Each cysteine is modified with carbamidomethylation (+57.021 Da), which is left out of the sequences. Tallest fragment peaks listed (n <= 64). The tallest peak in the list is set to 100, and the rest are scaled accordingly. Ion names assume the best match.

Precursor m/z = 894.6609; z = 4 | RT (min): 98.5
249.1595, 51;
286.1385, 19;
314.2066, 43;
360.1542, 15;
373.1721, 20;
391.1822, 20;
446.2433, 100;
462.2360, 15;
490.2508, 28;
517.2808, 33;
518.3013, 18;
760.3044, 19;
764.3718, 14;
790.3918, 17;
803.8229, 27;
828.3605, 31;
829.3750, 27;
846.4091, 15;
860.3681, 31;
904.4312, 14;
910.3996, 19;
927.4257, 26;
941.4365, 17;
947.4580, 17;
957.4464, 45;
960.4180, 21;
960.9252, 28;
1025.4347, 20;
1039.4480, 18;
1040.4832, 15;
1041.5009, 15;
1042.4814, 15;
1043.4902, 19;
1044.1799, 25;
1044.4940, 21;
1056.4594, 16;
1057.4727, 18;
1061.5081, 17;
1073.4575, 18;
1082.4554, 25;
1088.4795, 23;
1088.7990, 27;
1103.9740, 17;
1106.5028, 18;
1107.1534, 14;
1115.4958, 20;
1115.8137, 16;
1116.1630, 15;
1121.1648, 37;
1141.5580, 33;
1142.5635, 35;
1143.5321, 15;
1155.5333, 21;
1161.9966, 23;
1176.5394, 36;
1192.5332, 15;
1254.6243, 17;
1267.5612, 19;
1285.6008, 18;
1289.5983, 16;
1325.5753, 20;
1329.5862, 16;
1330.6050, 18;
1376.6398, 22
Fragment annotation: none
Sequence: unknown
Neutral mass: 3574.614 Da

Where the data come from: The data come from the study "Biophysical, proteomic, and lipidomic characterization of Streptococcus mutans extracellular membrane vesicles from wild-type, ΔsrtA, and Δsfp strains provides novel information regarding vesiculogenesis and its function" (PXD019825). The biological material was derived from Streptococcus mutans serotype C. Experimental condition: material: cytoplasmic membrane; medium: Terleckyj defined medium; genotype: srtA deletion. enzyme=trypsin. Data were collected on Q Exactive HF.